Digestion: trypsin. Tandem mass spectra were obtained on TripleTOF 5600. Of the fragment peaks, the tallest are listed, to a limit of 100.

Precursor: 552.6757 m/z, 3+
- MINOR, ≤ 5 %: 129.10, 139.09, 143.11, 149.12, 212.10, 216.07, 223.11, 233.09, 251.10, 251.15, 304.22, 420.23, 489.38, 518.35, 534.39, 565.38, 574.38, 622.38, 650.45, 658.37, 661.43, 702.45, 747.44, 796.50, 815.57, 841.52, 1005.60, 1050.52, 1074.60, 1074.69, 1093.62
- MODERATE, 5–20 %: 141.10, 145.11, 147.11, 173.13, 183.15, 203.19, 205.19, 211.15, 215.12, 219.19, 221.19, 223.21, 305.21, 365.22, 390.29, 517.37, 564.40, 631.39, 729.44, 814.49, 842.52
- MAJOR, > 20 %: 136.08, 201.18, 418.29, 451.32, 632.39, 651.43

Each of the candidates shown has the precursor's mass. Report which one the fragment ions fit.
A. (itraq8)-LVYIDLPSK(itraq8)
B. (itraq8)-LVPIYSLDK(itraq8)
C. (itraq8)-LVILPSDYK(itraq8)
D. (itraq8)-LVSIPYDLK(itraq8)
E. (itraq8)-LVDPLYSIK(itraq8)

Answer: E
The b and y ions that match come to 3 for A, 3 for B, 3 for C, 4 for D and 10 for E.

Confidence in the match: 0.99
Matched peaks: 451.32 (y1), 564.40 (y2), 651.43 (y3), 814.49 (y4), 418.29 (b1), 517.37 (b2), 632.39 (b3), 729.44 (b4), 842.52 (b5), 1005.60 (b6), 796.50 (y4-H2O), 1074.60 (b7-H2O), 489.38 (a2), 183.15 (PL-CO internal), 211.15 (PL internal), 136.08 (imm. Y), 305.21 (cleaved tag)